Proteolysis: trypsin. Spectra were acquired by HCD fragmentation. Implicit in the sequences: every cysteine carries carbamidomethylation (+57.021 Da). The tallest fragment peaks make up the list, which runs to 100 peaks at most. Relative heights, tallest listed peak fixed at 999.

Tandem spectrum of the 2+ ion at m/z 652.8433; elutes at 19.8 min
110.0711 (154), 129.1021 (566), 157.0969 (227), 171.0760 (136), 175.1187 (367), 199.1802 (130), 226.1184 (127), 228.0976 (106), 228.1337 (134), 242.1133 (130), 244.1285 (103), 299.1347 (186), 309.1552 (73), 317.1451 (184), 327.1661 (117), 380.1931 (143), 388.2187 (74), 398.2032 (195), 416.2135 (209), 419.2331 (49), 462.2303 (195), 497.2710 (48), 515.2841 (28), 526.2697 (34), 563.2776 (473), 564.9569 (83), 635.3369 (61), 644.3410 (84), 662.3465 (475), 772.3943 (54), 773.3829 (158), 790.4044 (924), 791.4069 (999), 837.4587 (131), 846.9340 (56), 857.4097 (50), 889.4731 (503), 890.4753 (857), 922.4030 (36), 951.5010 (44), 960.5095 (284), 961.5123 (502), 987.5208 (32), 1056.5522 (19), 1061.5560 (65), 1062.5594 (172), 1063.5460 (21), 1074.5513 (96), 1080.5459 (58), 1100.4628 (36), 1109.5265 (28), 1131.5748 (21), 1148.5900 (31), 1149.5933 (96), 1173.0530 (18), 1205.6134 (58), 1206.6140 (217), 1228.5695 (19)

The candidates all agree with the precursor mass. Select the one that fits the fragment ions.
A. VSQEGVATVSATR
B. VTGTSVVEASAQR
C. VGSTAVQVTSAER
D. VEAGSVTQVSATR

Pick C, VGSTAVQVTSAER. Tally of matched b and y ions: 3 for A, 2 for B, 14 for C and 3 for D.

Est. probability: 0.99
Peaks accounted for: y7+ 790.4044 | a2+ 129.1021 | y8+ 889.4731 | y6+ 662.3465 | y5+ 563.2776 | y1+ 175.1187 | y9+ 960.5095 | b2+ 157.0969 | b5+ 416.2135 | b5-H2O+ 398.2032 | y4+ 462.2303 | int. GSTA 317.1451 | y7-NH3+ 773.3829 | int. VQ 228.1337 | b3-H2O+ 226.1184 | b4-H2O+ 327.1661 | b3+ 244.1285 | a5+ 388.2187 | y10+ 1061.5560 | y12+ 1205.6134 | y7-H2O+ 772.3943 | b6-H2O+ 497.2710 | y11+ 1148.5900 | b6+ 515.2841